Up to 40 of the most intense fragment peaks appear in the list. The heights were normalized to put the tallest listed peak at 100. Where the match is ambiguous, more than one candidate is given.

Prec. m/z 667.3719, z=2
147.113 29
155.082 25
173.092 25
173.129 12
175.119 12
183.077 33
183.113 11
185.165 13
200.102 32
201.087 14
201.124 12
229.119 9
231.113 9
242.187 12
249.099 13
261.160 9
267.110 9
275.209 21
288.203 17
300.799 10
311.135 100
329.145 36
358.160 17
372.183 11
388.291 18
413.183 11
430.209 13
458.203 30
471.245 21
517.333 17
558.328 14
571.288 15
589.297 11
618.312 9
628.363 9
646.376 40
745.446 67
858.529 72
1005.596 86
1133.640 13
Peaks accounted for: 147.113 = y1+, 275.209 = y2+, 388.291 = y3+, 517.333 = y4+, 646.376 = y5+, 745.446 = y6+, 858.529 = y7+, 1005.596 = y8+, 201.087 = b2+, 329.145 = b3+, 589.297 = b5+, 628.363 = y5-H2O+, 558.328 = y9-H2O++, 183.077 = b2-H2O+, 311.135 = b3-H2O+, 458.203 = b4-H2O+, 571.288 = b5-H2O+, 173.092 = a2+, 200.102 = internal AQ, 201.124 = internal VE-CO, 229.119 = internal VE, 242.187 = internal LK, 261.160 = internal FL, 358.160 = internal VEE, 471.245 = internal LVEE
First choice: EAQFLVEELKK
ID confidence: 0.99
PTMs: none; Chemical formula: C61H100N14O19; Precursor mass error: +0.2 ppm; Intensity explained: 80%; Protein: Cytochrome P450 2E1 (Cyp2e1, P05182); Residues: 150-160; Order taken from the database: E1-A2

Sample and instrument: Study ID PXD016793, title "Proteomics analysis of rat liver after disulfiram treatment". Sample origin: Rattus norvegicus. The peptides result from digestion with trypsin. Fragmentation: HCD; instrument: Q Exactive.